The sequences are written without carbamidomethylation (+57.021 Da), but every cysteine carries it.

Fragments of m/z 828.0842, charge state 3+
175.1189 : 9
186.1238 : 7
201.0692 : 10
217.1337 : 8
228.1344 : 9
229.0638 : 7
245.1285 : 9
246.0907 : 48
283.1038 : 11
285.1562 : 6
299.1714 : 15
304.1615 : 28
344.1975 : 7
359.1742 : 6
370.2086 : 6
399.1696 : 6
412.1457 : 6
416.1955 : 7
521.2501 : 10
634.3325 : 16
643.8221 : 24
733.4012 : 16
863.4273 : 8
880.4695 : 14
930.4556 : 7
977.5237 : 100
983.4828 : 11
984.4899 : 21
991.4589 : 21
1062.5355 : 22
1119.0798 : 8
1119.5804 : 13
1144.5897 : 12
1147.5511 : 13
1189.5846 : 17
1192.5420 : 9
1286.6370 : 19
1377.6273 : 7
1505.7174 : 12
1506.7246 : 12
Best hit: MNLGVGAYRDDQGKPFVLSCVR
Confidence in the match: secure
Elemental formula: C107H172N32O32S2
Calculated mass: 2481.2257 Da
Precursor mass error: +2.0 ppm
Intensity explained: 65%
Cleavages seen: 12 of 21
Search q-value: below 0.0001
Source protein: Aspartate aminotransferase (LOC127351628, A0A8C4EX40)
Residues: 78-99
Protein's organism: Dicentrarchus labrax
Precursor neutral mass: 2481.231 Da
Annotation: 175.1189: y1, 186.1238: int. GK, 217.1337: int. PF-CO, 228.1344: int. NL, 229.0638: b2-NH3, 245.1285: int. PF, 246.0907: b2, 285.1562: int. NLG, 344.1975: int. PFV, 359.1742: b3, 399.1696: b4-NH3, 416.1955: b4, 521.2501: y4, 634.3325: y5, 733.4012: y6, 880.4695: y7, 977.5237: y8, 984.4899: y17++, 1062.5355: y19++, 1119.0798: y20++, 1119.5804: y20++ 13C, 1192.5420: b11, 1377.6273: b13, 1505.7174: b14, 1506.7246: b14 13C

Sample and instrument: Organism: Dicentrarchus labrax. Proteolysis: trypsin. Instrument = Q Exactive.